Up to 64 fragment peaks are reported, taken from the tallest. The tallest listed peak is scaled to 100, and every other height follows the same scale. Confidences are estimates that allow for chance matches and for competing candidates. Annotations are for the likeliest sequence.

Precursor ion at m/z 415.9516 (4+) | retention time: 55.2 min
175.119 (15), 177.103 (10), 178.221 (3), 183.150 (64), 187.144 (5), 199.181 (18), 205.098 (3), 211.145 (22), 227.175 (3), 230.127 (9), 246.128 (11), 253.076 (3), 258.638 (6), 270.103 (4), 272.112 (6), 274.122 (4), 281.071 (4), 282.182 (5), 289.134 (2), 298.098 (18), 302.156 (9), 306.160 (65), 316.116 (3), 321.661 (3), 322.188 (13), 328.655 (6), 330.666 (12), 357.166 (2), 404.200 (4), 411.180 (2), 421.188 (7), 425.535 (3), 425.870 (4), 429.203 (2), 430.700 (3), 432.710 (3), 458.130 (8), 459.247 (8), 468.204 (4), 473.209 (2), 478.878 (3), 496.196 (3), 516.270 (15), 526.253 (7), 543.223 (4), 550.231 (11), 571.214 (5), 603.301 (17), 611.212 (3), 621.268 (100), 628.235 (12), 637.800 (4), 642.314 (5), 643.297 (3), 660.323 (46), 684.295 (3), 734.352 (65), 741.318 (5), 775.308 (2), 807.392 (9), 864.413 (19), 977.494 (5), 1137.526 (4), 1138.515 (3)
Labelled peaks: y6 (660.323), y8 (864.413), a2 (199.181), y5 (603.301), y1 (175.119), y4 (516.270), y2 (322.188), y6++ (330.666), y5++ (302.156), y3++ (230.127), y7 (807.392), int(C[+57.0215]HC[+57.0215]) (458.130), y3 (459.247), y4++ (258.638), int(LC[+57.0215]HC[+57.0215]) (571.214), y9 (977.494), y6-H2O (642.314), y7++ (404.200), y11+++ isotope (425.870), y10 (1137.526), y11++ (637.800), int(HC[+57.0215]LG) (468.204), y6-NH3 (643.297), y8++ (432.710), y12+++ (478.878), y11+++ (425.535), y6-H2O++ (321.661), b2 (227.175), b5 (684.295), int(LC[+57.0215]H) (411.180)
Likeliest peptide: LLC[+57.0215]HC[+57.0215]LGFGSGHFR (near certain)
Theoretical neutral mass: 1659.7762 Da | Bonds covered: 12 of 13 | Precursor neutral mass: 1659.777 Da

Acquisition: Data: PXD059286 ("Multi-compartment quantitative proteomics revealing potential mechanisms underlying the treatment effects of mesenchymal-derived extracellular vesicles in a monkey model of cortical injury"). Organism of origin: Macaca mulatta. High Select depletion of abundant plasma proteins, detergent-cocktail extraction, precipitation and on-pellet trypsin digestion (SEPOD); nano-LC on 65 cm CSH C18 column, 180 min gradient, Orbitrap Fusion Lumos DDA, 240k MS1, HCD MS2 in Orbitrap. Proteolysis: trypsin. Spectra were recorded on Orbitrap Fusion Lumos using HCD fragmentation.